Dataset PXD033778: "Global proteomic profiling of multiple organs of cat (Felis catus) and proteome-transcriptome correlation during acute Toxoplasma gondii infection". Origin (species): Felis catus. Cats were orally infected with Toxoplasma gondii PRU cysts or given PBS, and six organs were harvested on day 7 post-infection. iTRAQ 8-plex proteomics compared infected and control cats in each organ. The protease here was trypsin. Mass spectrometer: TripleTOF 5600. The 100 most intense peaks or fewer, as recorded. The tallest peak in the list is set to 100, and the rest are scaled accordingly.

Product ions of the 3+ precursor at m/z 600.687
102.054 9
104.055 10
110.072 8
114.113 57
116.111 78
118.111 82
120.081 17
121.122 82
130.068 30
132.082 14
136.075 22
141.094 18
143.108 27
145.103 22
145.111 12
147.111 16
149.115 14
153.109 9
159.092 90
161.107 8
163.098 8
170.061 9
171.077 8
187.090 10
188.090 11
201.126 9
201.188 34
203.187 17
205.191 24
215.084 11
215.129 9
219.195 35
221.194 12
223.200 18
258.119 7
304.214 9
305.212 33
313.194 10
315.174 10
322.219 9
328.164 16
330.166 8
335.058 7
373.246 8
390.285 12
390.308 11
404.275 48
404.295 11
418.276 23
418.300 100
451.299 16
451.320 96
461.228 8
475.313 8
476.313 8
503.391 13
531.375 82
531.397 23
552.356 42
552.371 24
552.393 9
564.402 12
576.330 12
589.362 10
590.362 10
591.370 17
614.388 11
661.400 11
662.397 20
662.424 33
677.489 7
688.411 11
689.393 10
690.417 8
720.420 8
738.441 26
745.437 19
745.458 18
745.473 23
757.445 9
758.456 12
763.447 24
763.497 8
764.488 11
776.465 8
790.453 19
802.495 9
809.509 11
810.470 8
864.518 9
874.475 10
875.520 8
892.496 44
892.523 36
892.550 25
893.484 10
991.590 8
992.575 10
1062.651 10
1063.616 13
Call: [+304.2054]-LLMTEVAWTK[+304.2054] (prob. 99%)
Modifications: an iTRAQ 8-plex tag on the N-terminus and an iTRAQ 8-plex tag on K10; Cleavages seen: 8 of 9; Neutral mass: 1799.039 Da; Residues whose order the peaks leave open: T4-E5
Labelled peaks:
104.055,M immonium
114.113,reporter
116.111,reporter
118.111,reporter
121.122,reporter
159.092,W immonium
305.212,whole tag
330.166,TEV internal
390.308,a1
418.300,b1
451.320,y1
503.391,a2
531.375,b2
552.371,y2
662.424,b3
738.441,y3
745.458,b4-H2O
864.518,a5
892.523,b5
991.590,b6